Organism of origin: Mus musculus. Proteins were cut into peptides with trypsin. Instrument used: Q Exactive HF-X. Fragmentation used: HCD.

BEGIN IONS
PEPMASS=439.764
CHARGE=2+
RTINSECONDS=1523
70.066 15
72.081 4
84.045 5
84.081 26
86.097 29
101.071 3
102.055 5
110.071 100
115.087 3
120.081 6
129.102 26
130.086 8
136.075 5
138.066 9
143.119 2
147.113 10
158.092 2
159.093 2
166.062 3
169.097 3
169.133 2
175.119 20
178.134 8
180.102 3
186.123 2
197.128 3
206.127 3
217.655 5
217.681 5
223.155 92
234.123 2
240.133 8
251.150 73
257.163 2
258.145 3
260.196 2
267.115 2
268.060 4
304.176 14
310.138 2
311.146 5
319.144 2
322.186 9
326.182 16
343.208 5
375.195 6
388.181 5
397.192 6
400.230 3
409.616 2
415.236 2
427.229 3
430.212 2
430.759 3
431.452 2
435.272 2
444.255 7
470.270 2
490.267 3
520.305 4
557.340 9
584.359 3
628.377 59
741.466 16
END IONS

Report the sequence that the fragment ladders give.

Charge 2+ and m/z 439.764 put the neutral mass of the precursor at 877.513 Da.

y series, read from the C-terminus, beginning at water plus a proton (19.018):
y1 175.119: +156.101 = R
y3 343.208: +168.089 = maybe A + P; order not shown
y4 444.255: +101.047 = T
y5 557.340: +113.085 = L/I
y6 628.377: +71.037 = A
y7 741.466: +113.089 = L/I
MH+ exceeds the last y ion by 137.05, corresponding to H

The b-ion series, read from the N-terminus, with a start of 1.007 (one proton):
b2 251.150: +250.143 = maybe H + L/I; order not shown
b3 322.186: +71.036 = A
b4 435.272: +113.086 = L/I

Partial sequence: HLALT(168.089 Da)R. Any L could be I.

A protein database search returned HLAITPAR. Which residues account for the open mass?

The gap of 168.089 is PA, calculated 168.090.
The whole peptide comes to 877.513 Da, against 877.513 measured.

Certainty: very strong, 99%
Peak identities: imm P (70.066), imm L/I (86.097), imm H (110.071), y1-NH3 (158.092), internal PA (169.097), y1 (175.119), a2 (223.155), b2 (251.150), b3-H2O (304.176), b3 (322.186), y3-NH3 (326.182), y3 (343.208), y4-NH3 (427.229), precursor-H2O++ (430.759), b4 (435.272), y4 (444.255), y5 (557.340), y6 (628.377), y7 (741.466)